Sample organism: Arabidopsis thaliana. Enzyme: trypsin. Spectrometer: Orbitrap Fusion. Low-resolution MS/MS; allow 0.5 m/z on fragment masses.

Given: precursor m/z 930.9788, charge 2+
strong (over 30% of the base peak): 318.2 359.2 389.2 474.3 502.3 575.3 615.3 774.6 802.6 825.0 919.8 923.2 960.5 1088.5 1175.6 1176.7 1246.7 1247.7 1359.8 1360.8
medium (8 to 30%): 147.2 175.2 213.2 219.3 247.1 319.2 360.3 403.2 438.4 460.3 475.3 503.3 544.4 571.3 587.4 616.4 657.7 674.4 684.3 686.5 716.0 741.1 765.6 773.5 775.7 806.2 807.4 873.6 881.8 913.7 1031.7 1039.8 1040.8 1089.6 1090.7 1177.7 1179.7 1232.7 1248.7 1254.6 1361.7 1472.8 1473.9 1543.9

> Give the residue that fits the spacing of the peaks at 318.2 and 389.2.
A residue mass of 71.0, that of alanine (A), matches the observed gap of 71.0.

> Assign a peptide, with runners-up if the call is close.
M(+15.99)VAALIASGASAGAVTDPSR (99%)

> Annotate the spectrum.
1246.7 [y14]; 502.3 [b5]; 1175.6 [y13]; 1247.7 [y14 isotope]; 1088.5 [y12]; 359.2 [y3]; 1359.8 [y15]; 615.3 [b6]; 1360.8 [y15 isotope]; 389.2 [b4]; 960.5 [y10]; 318.2 [b3]; 1176.7 [y13 isotope]; 474.3 [y4]; 802.6 [y8]; 575.3 [y5]; 1089.6 [y12 isotope]; 686.5 [b7]; 873.6 [y9]; 587.4 [a6]; 1472.8 [y16]; 247.1 [b2]; 503.3 [b5 isotope]; 674.4 [y6]; 175.2 [y1]; 616.4 [b6 isotope]; 1543.9 [y17]; 773.5 [b8]; 219.3 [a2]; 360.3 [y3 isotope]; 475.3 [y4 isotope]; 1473.9 [y16 isotope]

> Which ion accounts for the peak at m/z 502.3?
The m/z 502.3 peak is b5, meaning the first 5 residues (MVAAL), charge 1+.